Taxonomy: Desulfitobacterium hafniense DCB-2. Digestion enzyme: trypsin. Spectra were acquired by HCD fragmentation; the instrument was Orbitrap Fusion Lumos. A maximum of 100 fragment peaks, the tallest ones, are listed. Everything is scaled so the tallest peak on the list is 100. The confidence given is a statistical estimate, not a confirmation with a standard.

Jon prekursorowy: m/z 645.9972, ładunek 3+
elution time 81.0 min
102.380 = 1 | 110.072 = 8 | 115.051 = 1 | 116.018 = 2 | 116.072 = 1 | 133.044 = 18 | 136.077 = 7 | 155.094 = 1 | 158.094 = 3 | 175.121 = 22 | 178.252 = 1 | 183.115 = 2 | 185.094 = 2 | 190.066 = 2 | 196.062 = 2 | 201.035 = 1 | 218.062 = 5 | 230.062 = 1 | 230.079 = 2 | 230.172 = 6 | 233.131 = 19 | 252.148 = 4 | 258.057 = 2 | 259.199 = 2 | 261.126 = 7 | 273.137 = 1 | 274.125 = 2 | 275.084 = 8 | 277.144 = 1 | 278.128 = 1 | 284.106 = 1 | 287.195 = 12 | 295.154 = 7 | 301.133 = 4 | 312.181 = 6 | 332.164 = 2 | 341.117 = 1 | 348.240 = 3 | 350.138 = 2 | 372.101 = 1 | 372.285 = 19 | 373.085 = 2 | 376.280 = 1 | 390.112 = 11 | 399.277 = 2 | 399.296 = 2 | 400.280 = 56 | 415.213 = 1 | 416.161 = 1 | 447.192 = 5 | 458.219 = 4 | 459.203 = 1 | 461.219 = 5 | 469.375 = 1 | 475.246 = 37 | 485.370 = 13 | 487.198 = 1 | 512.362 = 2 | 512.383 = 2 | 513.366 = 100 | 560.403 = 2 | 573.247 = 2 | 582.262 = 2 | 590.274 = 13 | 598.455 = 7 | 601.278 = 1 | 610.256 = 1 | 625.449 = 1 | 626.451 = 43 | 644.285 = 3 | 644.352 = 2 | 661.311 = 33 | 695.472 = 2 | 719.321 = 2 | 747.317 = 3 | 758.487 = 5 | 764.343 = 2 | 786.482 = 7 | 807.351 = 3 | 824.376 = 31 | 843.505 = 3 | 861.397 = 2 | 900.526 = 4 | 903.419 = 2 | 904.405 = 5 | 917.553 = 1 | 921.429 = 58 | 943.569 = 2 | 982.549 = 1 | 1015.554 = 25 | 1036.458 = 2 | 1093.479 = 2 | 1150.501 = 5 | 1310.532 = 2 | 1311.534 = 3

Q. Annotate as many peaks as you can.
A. y1+ +R (175.121), y2+ +H (312.181), y3+ +Y (475.246), y4+ +D (590.274), y5+ +A (661.311), y6+ +Y (824.376), y7+ +P (921.429), y7++ (461.219), y8+ +D (1036.458), y9+ +G (1093.479), y10+ +G (1150.501), y11+ +C(+57.02) (1310.532), b1+ +(+229.16)-G (287.195), b2+ +I (400.280), b3+ +I (513.366), b4+ +I (626.451), b5+ +C(+57.02) (786.482), b6+ +G (843.505), b7+ +G (900.526), b8+ +D (1015.554), y1-NH3+ (158.094), y2-NH3+ (295.154), y3-NH3+ (458.219), y4-NH3+ (573.247), y5-NH3+ (644.285), y6-NH3+ (807.351), y7-H2O+ (903.419), y7-NH3+ (904.405), a1+ (259.199), a2+ (372.285), a3+ (485.370), a4+ (598.455), a5+ (758.487), int GG (115.051), int C(+57.02)G-CO (190.066), int C(+57.02)G (218.062), int GGD (230.079), int PY-CO (233.131), int PY (261.126), int YH-CO (273.137), int IC(+57.02) (274.125), int C(+57.02)GG (275.084), int YH (301.133), int PYA (332.164), int YAD (350.138), int C(+57.02)GGD (390.112), int DYH (416.161), int DPYA (447.192), int ADYH (487.198), int PYADY (610.256), int PYADYH (747.317), H immonium (110.072), C(cam) immonium (133.044), Y immonium (136.077), whole tag (230.172), y11+ isotope (1311.534)

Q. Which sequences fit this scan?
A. (+229.16)-GIIIC(+57.02)GGDPYADYHR
Certainty: almost certain

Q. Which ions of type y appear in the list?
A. y1, y2, y3, y4, y5, y6, y7, y8, y9, y10 and y11.

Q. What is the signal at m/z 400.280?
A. The peak at m/z 400.280 is the ion b2+, which here means the first 2 residues (GI), charge 1+.

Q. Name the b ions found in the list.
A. b1, b2, b3, b4, b5, b6, b7 and b8.

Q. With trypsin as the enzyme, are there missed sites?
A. No, none.